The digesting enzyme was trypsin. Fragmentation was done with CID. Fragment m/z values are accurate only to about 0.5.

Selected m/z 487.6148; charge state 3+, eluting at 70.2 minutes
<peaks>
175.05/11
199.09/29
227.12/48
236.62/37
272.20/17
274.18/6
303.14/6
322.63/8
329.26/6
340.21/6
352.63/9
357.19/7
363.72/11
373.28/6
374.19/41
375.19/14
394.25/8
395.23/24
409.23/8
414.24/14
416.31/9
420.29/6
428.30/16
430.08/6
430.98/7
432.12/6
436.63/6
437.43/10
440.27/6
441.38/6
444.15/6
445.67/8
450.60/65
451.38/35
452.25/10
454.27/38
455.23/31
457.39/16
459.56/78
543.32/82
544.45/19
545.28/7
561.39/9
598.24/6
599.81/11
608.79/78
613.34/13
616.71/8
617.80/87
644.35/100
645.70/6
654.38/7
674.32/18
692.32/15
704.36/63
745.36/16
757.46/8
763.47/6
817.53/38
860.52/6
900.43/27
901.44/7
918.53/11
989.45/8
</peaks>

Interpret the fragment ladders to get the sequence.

Precursor record: m/z 487.6148 | charge 3+ | neutral mass 1459.823 Da.

Start at 19.018 (water plus a proton) and follow the y series from the C-terminus:
y1 175.05: +156.03 = R
y2 274.18: +99.13 = V
y3 375.19: +101.01 = T
y5 543.32: +168.13 = possibly A + P (order not shown)
y6 644.35: +101.03 = T
y7 757.46: +113.11 = L/I
From the final y ion to the full peptide (MH+): 703.37 = an open gap

b series, reading in from the N-terminus, initial value a proton (1.007):
b2 227.12: +226.11 = possibly E + P, or L/I + L/I (order not shown)
b3 374.19: +147.07 = F
b 704.36: +330.17 = an open gap
b 817.53: +113.17 = L/I
b 918.53: +101.00 = T
b 989.45: +70.92 = A

Joining the ladders at b 989.45 and y 375.19: 97.20 = P

The steps fix (226.11 Da)F(330.17 Da)LTAPTVR, where a mass stands for residues that they leave open. Mass does not tell L from I, so L stands for either.

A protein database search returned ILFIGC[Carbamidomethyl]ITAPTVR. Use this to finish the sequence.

Gap 226.11 -> IL (226.168)
Gap 330.17 -> IGC[Carbamidomethyl] (330.136)
Its calculated mass is 1459.822 Da, and the precursor gives 1459.823.

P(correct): 0.99
Ions assigned: 175.05 [y1], 199.09 [a2], 227.12 [b2], 236.62 [y4++], 272.20 [y5++], 274.18 [y2], 322.63 [y6++], 352.63 [b6++], 374.19 [b3], 375.19 [y3], 409.23 [b7++], 454.27 [y4-H2O], 459.56 [y8++ or b8++], 543.32 [y5], 617.80 [y11++], 644.35 [y6], 674.32 [y12++], 704.36 [b6], 757.46 [y7], 817.53 [b7], 900.43 [y8-NH3 or b8-H2O], 918.53 [b8], 989.45 [b9]